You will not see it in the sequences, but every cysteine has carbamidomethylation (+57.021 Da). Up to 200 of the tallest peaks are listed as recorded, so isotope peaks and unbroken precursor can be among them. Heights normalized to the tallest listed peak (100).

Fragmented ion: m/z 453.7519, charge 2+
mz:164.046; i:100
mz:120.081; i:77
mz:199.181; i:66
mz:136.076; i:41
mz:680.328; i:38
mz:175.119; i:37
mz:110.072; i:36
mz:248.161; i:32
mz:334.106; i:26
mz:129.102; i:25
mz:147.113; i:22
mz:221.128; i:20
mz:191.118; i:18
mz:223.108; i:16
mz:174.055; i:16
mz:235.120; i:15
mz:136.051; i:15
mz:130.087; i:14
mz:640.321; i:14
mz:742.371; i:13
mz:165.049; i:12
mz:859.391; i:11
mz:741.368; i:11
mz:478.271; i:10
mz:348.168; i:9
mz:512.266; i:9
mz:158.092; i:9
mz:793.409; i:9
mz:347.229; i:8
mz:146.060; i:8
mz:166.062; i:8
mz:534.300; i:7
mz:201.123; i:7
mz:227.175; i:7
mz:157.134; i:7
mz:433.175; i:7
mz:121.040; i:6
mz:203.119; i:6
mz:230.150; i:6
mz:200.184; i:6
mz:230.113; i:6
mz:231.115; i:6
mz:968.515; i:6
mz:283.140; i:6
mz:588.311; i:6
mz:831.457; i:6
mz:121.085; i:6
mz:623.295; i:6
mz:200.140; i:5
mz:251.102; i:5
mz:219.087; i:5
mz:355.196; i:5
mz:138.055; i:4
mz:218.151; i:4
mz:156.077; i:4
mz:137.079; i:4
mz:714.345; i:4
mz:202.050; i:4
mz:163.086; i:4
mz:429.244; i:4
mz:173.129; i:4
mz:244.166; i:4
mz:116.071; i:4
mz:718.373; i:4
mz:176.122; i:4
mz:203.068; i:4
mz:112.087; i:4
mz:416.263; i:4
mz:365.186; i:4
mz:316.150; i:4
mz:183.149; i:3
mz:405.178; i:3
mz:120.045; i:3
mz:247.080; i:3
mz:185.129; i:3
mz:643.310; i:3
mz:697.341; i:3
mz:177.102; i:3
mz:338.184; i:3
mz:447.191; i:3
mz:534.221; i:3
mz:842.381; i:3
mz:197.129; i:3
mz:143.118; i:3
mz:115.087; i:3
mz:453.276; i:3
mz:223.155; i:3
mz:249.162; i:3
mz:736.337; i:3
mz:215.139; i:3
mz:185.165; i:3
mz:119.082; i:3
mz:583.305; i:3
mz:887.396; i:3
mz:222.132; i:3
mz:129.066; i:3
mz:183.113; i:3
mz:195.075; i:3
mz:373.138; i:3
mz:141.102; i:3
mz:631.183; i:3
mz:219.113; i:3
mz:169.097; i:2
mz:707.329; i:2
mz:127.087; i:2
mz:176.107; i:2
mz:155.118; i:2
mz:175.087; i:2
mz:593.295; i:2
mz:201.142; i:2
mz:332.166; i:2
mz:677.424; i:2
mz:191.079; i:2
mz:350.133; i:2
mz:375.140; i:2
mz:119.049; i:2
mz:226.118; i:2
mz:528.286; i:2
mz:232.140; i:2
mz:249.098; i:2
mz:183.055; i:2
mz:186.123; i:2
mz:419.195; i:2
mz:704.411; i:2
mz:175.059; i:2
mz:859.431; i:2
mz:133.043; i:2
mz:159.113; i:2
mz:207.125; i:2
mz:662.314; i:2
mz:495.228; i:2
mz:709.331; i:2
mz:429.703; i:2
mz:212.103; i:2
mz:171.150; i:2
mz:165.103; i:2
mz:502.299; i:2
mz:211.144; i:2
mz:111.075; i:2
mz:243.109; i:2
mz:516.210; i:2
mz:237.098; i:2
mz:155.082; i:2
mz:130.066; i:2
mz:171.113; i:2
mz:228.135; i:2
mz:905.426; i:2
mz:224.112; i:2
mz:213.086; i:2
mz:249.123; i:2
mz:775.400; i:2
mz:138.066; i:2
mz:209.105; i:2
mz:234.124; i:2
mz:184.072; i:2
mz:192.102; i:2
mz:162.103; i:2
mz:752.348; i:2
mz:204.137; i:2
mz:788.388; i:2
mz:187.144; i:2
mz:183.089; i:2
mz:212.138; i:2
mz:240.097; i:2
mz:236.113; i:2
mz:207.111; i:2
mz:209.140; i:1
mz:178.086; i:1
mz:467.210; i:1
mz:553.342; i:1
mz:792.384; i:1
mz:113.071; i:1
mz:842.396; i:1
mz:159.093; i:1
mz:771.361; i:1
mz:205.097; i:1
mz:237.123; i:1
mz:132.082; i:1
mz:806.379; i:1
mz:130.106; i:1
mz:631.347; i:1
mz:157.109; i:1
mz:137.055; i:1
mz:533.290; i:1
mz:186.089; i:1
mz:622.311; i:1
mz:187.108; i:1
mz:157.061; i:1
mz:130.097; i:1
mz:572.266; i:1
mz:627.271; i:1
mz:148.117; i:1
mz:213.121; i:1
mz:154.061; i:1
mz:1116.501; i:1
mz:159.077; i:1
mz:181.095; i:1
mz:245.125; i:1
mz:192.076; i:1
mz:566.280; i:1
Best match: LISDMVTK - 99%
Formula: C39H71N9O13S | Calculated monoisotopic mass: 905.4892 Da | Observed mass: 905.489 Da | Specificity: one end was not made by the enzyme | Residues whose order the peaks leave open: none
Annotation:
a2	199.181
y6	680.328
y2	248.161
int. SDM	334.106
y1-H2O	129.102
y1	147.113
y1-NH3	130.087
y4	478.271
y7	793.409
y3	347.229
b2	227.175
int. SDMV	433.175
y2-H2O	230.150
a2 M+1	200.184
int. ISD	316.150
int. ISDM	447.191
y2 M+1	249.162
y5	593.295
int. MVT	332.166
y6-H2O	662.314
y7-H2O	775.400
y1 M+1	148.117

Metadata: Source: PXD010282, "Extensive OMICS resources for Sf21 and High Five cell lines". Organisms in this study: Spodoptera frugiperda and Trichoplusia ni. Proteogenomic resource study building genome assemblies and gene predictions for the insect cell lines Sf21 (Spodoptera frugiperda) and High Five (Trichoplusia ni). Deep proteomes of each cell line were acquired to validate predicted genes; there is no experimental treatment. Conditions of this sample: strain: Sf21; material: cells; extract: tryptic peptides, high pH reversed-phase prefractionated; method: MaxQuant Andromeda peak list, HCD FTMS. The peptides come from proteins digested with trypsin. Fragment peaks have been charge-reduced to 1+ wherever their charge could be determined.